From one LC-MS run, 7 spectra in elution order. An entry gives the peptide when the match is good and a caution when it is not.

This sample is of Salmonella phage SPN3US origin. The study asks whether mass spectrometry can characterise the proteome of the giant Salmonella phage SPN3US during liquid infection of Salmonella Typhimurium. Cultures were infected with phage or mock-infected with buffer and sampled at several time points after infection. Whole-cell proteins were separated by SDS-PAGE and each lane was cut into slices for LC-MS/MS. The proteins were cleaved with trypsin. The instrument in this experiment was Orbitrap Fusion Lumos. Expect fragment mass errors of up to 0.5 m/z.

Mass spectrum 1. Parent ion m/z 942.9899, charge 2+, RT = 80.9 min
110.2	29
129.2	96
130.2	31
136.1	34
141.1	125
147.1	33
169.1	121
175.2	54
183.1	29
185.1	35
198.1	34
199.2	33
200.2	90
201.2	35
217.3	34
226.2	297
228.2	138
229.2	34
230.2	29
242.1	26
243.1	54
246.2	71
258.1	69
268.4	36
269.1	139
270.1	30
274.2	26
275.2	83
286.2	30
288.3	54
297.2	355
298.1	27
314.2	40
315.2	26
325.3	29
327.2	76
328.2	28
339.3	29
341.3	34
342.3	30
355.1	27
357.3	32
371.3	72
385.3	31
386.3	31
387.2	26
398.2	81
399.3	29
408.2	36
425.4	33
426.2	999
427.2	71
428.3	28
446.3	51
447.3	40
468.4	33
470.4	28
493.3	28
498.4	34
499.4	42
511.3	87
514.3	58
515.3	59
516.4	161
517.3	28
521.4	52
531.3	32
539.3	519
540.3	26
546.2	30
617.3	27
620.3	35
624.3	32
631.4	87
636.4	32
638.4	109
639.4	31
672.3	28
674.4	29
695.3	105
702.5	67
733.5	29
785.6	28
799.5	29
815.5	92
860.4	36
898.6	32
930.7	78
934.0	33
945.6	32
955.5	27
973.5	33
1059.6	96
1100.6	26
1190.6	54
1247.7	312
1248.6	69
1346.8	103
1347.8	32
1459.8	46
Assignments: y1 +K = 147.1, y2 +K = 275.2, y4 +QI = 516.4, y5 +D = 631.4, y6 +A = 702.5, y7 +L = 815.5, y8 +D = 930.7, y9 +E = 1059.6, y10 +M = 1190.6, y11 +G = 1247.7, y12 +V = 1346.8, y13 +L = 1459.8, b2 +[Delta:H(2)C(2)]-AA = 169.1, b3 +G = 226.2, b4 +A = 297.2, b5 +E = 426.2, b6 +L = 539.3, b7 +V = 638.4, b8 +G = 695.3, b10 +ME = 955.5, y1-H2O = 129.2, y3-NH3 = 371.3, y4-H2O = 498.4, y4-NH3 = 499.4, b5-H2O = 408.2, b7-H2O = 620.3, a2 = 141.1, a3 = 198.1, a4 = 269.1, a5 = 398.2, a6 = 511.3, b5 iso1 = 427.2, y4 iso1 = 517.3, b6 iso1 = 540.3, b7 iso1 = 639.4, y11 iso1 = 1248.6, y12 iso1 = 1347.8
Proposed sequence: [Delta:H(2)C(2)]-AAGAELVGMEDLADQIKK
Match probability: 0.90

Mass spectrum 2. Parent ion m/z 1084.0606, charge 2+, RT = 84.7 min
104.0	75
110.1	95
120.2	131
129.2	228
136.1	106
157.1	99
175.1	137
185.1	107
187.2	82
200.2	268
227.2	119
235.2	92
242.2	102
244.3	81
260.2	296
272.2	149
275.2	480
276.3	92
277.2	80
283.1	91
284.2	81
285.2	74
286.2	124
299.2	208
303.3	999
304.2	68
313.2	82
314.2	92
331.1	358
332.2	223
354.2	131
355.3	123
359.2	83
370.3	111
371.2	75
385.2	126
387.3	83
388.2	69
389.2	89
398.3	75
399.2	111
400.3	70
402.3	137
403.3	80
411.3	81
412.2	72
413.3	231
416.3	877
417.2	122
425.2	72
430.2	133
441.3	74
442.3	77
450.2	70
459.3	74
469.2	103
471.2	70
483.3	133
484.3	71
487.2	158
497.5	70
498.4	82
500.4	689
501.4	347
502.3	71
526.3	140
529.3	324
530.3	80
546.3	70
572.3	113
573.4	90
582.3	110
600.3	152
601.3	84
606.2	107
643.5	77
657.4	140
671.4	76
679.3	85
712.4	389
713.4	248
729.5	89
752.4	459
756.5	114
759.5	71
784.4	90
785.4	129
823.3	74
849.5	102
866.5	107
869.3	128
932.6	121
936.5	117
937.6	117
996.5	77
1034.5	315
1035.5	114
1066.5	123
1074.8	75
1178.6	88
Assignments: y3 +HEK = 413.3, y4 +I = 526.3, y6 +PE = 752.4, y7 +N = 866.5, y9 +PA = 1034.5, b2 +[Delta:H(2)C(2)]-YL = 303.3, b3 +L = 416.3, b4 +L = 529.3, b5 +Q = 657.4, b6 +Q = 785.4, b7 +F = 932.6, b3-H2O = 398.3, a2 = 275.2, imm H = 110.1, imm F = 120.2, imm Y = 136.1, b3 iso1 = 417.2, b4 iso1 = 530.3, y9 iso1 = 1035.5
Proposed sequence: [Delta:H(2)C(2)]-YLLLQQFSNPANPEIHEK
Match probability: 0.90

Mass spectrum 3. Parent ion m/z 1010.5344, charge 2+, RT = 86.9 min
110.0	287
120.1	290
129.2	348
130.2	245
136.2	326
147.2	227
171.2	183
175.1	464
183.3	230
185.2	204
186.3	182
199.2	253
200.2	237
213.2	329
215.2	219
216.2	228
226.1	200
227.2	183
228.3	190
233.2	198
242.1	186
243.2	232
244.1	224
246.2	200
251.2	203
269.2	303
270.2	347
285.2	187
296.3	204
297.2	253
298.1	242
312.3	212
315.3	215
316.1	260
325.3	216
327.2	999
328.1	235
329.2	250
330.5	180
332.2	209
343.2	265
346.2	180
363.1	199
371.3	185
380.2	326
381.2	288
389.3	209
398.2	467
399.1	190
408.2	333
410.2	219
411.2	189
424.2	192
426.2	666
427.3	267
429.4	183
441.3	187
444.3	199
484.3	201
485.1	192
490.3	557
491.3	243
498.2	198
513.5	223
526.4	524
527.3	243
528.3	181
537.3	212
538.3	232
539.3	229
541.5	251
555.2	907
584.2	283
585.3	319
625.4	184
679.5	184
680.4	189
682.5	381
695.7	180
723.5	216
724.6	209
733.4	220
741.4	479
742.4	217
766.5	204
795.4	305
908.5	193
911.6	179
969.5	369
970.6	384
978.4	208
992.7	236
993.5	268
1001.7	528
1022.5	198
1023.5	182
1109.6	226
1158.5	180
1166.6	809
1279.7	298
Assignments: y1 +R = 175.1, y3 +TI = 389.3, y4 +H = 526.4, y5 +V = 625.4, y6 +G = 682.5, y7 +L = 795.4, y8 +L = 908.5, y9 +N = 1022.5, y10 +S = 1109.6, y11 +G = 1166.6, y12 +L = 1279.7, y13^2 +W = 733.4, b2 +[Delta:H(2)C(2)]-EG = 213.2, b3 +N = 327.2, b4 +V = 426.2, b5 +E = 555.2, b6 +W = 741.4, y2-H2O = 270.2, y3-H2O = 371.3, b4-H2O = 408.2, b5-H2O = 537.3, b5-NH3 = 538.3, a4 = 398.2, prec-H2O^2 = 1001.7, imm H = 110.0, b4 iso1 = 427.3, y4 iso1 = 527.3, b6 iso1 = 742.4
Proposed sequence: [Delta:H(2)C(2)]-EGNVEWLGSNLLGVHTIR
Match probability: 0.90
Protein match: Uncharacterized protein (SPN3US_0262, G5DF05)

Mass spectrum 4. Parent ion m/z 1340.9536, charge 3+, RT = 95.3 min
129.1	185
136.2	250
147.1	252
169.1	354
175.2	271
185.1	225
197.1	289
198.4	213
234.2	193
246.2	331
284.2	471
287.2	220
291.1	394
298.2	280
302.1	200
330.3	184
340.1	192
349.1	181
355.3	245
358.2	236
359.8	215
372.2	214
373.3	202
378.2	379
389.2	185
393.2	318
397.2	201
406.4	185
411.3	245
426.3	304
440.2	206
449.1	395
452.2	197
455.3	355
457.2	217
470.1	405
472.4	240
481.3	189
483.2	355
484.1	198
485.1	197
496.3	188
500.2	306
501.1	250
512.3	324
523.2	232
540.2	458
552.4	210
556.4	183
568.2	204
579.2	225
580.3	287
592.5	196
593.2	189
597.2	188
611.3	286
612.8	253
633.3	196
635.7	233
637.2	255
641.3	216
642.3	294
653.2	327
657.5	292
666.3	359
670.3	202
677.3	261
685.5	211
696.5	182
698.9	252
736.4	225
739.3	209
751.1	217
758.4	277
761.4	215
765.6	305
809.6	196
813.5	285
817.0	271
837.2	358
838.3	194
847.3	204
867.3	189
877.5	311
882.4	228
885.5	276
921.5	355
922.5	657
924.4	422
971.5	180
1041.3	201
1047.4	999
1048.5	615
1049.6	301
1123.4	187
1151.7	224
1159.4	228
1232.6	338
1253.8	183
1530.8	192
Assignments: y1 +K = 147.1, y3 +SG = 291.1, y4 +S = 378.2, y5 +A = 449.1, y7 +EV = 677.3, y8 +C[Carbamidomethyl] = 837.2, y10 +PL = 1047.4, y12 +GQ = 1232.6, y15^2 +PVT = 765.6, b3 +YDN = 393.2, b4 +F = 540.2, b5 +I = 653.2, b8 +GGD = 882.4, y1-H2O = 129.1, b4-NH3 = 523.2, a7 = 739.3, y8 iso1 = 838.3, y10 iso1 = 1048.5
Proposed sequence: YDNFIGGDWVAPADGEYYQNLTPVTGQPLC[Carbamidomethyl]EVASSGK as its M+2 isotope
Match probability: 0.85
Also possible: anything else - 0.15

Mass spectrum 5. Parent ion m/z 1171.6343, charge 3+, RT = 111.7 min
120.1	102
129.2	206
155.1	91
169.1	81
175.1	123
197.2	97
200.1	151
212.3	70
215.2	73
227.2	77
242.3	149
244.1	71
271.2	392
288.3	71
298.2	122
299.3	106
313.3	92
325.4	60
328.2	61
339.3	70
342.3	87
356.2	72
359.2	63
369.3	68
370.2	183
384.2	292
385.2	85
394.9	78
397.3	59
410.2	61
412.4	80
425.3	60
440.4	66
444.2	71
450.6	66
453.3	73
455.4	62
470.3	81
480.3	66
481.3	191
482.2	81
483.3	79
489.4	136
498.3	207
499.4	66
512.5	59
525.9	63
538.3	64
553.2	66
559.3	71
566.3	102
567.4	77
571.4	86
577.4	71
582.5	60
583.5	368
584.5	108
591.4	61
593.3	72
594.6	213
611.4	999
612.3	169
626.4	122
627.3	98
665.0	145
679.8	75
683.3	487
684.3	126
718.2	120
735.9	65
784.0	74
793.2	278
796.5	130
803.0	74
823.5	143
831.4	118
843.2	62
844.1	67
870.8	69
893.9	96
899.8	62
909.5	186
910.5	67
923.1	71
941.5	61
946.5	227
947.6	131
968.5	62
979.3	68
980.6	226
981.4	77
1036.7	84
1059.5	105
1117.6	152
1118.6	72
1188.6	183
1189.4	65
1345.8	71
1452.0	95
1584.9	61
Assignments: y1 +R = 175.1, y2 +L = 288.3, y4 +SN = 489.4, y5 +H = 626.4, y6 +G = 683.3, y7 +L = 796.5, y8 +L = 909.5, y8^2 = 455.4, y9 +A = 980.6, y10 +H = 1117.6, y10^2 = 559.3, y11 +A = 1188.6, y13^2 +AV = 679.8, y15 +PE = 1584.9, y17^2 +TT = 893.9, y20^2 +DIG = 1036.7, y26^2 = 1345.8, y28^2 +PN[Deamidated] = 1452.0, b4 = 370.2, b5 +Q = 498.3, b6 +I = 611.4, b8 +PN[Deamidated] = 823.5, b8^2 = 412.4, b12^2 = 591.4, b13^2 +F = 665.0, y3-H2O = 384.2, b5-H2O = 480.3, b5-NH3 = 481.3, b6-H2O = 593.3, a2 = 200.1, a3 = 271.2, a5 = 470.3, a6 = 583.5, a4 or y6^2 = 342.3, imm F = 120.1, b5-NH3 iso1 = 482.2, b5 iso1 = 499.4, b6 iso1 = 612.3, y6 iso1 = 684.3, y8 iso1 = 910.5, y9 iso1 = 981.4, y10 iso1 = 1118.6, y11 iso1 = 1189.4
Proposed sequence: KVAAQIPN[Deamidated]GSTLFIDIGTTPEAVAHALLGHSNLR
Match probability: 0.95

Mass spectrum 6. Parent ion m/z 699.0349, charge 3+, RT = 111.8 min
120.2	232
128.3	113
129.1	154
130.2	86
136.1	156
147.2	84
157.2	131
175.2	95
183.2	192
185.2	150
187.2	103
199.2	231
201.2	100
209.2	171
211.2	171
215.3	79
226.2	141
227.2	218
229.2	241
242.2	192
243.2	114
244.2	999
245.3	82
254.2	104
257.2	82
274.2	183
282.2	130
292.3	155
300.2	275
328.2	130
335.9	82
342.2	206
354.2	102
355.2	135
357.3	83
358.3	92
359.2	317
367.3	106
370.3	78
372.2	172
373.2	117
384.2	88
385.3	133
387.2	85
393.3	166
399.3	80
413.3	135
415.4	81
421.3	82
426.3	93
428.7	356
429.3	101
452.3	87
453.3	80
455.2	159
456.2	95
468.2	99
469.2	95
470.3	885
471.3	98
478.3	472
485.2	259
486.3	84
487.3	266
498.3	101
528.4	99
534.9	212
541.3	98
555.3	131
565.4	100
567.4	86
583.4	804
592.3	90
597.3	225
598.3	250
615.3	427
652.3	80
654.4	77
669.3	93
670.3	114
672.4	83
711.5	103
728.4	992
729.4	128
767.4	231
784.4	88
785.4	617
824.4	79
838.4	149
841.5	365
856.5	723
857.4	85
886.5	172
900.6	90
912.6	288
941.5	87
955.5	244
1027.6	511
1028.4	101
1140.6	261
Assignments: no ion series assigned
Proposed sequence: no reliable match

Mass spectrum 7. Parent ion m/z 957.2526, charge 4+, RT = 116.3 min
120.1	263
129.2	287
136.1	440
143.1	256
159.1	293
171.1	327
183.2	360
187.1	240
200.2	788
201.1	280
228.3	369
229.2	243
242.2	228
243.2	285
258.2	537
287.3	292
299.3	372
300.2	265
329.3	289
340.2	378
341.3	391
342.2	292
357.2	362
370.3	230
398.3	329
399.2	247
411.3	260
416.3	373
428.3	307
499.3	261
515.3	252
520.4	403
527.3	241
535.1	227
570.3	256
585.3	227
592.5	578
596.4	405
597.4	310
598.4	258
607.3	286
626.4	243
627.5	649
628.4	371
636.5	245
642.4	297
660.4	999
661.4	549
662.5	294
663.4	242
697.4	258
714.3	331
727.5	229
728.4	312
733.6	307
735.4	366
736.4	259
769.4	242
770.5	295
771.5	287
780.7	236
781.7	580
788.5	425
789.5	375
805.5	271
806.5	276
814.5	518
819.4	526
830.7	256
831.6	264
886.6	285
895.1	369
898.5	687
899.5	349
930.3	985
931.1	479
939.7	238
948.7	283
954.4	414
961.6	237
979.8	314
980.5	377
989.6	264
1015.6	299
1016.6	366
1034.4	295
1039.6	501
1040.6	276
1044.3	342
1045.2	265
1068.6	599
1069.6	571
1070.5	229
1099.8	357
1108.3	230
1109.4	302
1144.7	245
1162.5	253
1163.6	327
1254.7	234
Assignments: y6 = 660.4, y7 +K = 788.5, y10 +GAV = 1015.6, y11 +F = 1162.5, y16^2 = 830.7, y18^2 +AQ = 930.3, y19^2 +V = 979.8, y20^2 +E = 1044.3, y21^2 +Q = 1108.3, b2 +VA = 171.1, b3 +A = 242.2, b6 +LHD = 607.3, b7 +Q = 735.4, b8 +Y = 898.5, b10 +GI = 1068.6, b10^2 = 535.1, b11^2 +N[Deamidated] = 592.5, b12 +A = 1254.7, b14^2 +AQ = 727.5, b16^2 +SA = 806.5, y1-H2O = 129.2, y2-H2O = 228.3, y6-H2O = 642.4, y7-H2O = 770.5, y11-H2O = 1144.7, a2 = 143.1, imm F = 120.1, imm Y = 136.1, y6 iso1 = 661.4, b8 iso1 = 899.5
Proposed sequence: VAALHDQYGIN[Deamidated]AAQSAQEVAQVADIVFGAVKPGIM[Oxidation]VK
Match probability: 0.45
Also possible: VAALHDQ[Deamidated]YGINAAQSAQEVAQVADIVFGAVKPGIM[Oxidation]VK - 0.40; anything else - 0.15
The fragments leave the site open.